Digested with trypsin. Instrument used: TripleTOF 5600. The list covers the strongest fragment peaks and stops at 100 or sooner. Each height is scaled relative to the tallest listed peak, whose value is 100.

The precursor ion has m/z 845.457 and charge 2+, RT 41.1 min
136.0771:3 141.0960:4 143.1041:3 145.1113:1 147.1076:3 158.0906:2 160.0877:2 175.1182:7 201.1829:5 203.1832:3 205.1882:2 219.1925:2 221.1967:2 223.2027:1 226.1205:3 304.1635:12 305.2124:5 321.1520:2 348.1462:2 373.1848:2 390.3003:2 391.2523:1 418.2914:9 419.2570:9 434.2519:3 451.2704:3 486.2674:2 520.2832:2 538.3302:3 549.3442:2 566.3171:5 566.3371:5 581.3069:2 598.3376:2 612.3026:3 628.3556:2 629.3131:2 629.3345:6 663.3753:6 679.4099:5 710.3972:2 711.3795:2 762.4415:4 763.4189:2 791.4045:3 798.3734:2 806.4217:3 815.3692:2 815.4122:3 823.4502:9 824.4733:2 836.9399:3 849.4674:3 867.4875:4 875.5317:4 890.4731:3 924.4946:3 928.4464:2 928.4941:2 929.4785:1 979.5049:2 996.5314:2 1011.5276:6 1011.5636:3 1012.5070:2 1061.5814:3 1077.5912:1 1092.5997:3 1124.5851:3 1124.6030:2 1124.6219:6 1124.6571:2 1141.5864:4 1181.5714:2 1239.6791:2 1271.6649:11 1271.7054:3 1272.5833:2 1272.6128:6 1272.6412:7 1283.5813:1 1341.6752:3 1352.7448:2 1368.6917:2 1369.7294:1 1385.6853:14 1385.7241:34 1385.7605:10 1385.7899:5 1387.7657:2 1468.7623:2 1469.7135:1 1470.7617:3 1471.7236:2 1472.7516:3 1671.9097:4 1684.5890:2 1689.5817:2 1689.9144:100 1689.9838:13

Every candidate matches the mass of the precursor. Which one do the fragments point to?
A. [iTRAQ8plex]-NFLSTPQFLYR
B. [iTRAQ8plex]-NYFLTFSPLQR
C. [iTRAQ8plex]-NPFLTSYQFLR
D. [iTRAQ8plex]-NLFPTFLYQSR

(A)
Matched b and y ion counts: 15 for A, 4 for B, 4 for C and 5 for D.

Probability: 99%
Peak annotations:
1271.6649  y10
823.4502  y6
419.2570  b1
175.1182  y1
1011.5276  y8
566.3171  b2
679.4099  b3
305.2124  tag ion
867.4875  b5
136.0771  immonium Y
836.9399  precursor-NH3(2+)
806.4217  y6-NH3
538.3302  a2
451.2704  y3
849.4674  b5-H2O
924.4946  y7
1092.5997  b7
1352.7448  b9
158.0906  y1-NH3
1124.6030  y9
598.3376  y4
1239.6791  b8
321.1520  y2-NH3
581.3069  y4-NH3